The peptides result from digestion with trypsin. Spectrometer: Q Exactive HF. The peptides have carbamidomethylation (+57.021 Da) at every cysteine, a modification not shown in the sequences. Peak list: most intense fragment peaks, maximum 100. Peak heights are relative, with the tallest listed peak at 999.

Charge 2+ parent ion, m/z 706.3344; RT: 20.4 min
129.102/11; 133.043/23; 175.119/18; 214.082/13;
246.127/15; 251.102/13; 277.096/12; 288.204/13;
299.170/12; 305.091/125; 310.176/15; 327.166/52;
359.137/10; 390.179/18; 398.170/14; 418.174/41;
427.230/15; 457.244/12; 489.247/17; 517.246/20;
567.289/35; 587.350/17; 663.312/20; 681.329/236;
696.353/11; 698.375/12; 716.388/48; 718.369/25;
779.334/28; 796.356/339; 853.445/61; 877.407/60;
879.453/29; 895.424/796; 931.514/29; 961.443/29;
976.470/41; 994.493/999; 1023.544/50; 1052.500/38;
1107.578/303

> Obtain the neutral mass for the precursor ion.
1410.654 Da, found by subtracting 1.00728 from the m/z and multiplying the difference by 2.

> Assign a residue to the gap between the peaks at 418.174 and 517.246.
With a residue mass of 99.068, valine (V) matches the gap of 99.072.

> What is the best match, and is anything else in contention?
SGCIVVDNSSAFR
Confidence: almost certain

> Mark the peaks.
994.493 -> y9 | 895.424 -> y8 | 796.356 -> y7 | 1107.578 -> y10 | 681.329 -> y6 | 305.091 -> b3 | 877.407 -> y8-H2O | 418.174 -> b4 | 567.289 -> y5 | 779.334 -> y7-NH3 | 133.043 -> immonium C(cam) | 517.246 -> b5 | 175.119 -> y1 | 390.179 -> a4 | 489.247 -> a5 | 277.096 -> a3

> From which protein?
aspartate-semialdehyde dehydrogenase (PPAR00522_LOCUS15410, A0A7S0V6D5, Polytomella parva), residues 117 to 129.

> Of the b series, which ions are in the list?
b3, b4 and b5.